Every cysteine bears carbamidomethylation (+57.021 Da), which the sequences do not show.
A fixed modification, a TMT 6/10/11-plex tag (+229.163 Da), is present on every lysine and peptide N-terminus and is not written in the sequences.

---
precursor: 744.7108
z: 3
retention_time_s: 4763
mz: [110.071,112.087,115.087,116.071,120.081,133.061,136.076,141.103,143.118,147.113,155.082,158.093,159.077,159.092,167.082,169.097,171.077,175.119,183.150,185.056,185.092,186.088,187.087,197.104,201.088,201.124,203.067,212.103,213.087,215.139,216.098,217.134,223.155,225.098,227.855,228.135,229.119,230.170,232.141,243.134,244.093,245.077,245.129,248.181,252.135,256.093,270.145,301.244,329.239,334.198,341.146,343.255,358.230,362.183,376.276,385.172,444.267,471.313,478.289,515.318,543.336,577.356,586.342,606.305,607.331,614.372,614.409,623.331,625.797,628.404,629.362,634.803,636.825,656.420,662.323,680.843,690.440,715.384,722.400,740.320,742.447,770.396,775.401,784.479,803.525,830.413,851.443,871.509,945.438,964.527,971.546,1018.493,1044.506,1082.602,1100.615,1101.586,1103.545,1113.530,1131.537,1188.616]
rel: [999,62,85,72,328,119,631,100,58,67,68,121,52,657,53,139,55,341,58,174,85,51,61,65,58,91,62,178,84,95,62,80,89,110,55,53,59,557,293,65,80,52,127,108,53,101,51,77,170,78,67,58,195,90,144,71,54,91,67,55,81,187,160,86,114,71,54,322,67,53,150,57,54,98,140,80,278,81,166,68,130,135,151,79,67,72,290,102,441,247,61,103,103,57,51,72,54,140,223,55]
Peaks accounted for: y1 at 175.119, y2 at 232.141, y5 at 623.331, y6 at 722.400, y7 at 851.443, y8 at 964.527, y9 at 1101.586, y10 at 1188.616, b1 at 358.230, b2 at 471.313, b3 at 586.342, b4 at 715.384, b5 at 830.413, b6 at 945.438, b7 at 1044.506, b8 at 1131.537, b9 2+ at 634.803, y1-NH3 at 158.093, y3-NH3 at 362.183, y5-NH3 at 606.305, b8-H2O at 1113.530, b9-H2O 2+ at 625.797, a8 at 1103.545, immonium H at 110.071, immonium R-NH3 at 112.087, immonium F at 120.081, intact tag at 230.170
Candidate: QLDEDDVSHIEVPFFGR, near certain, 99%
Elemental formula: C97[13C]4H151N24[15N]O32; Explained intensity: 43%; Bonds covered: 14 of 16; Observed mass: 2231.111 Da; Stretches of unproven order: P13-F15

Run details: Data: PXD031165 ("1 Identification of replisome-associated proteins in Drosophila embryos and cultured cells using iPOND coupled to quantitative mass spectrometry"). Sampled organism(s): Drosophila melanogaster. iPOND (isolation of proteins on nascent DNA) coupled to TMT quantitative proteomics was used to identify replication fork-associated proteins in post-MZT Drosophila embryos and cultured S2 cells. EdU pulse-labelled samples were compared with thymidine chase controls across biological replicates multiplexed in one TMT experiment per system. Experimental condition: extract: iPOND streptavidin pull-down of EdU-labelled nascent chromatin; multiplexed conditions: EdU pulse and thymidine chase replicates. Protein digestion was performed with trypsin. Fragmentation by HCD.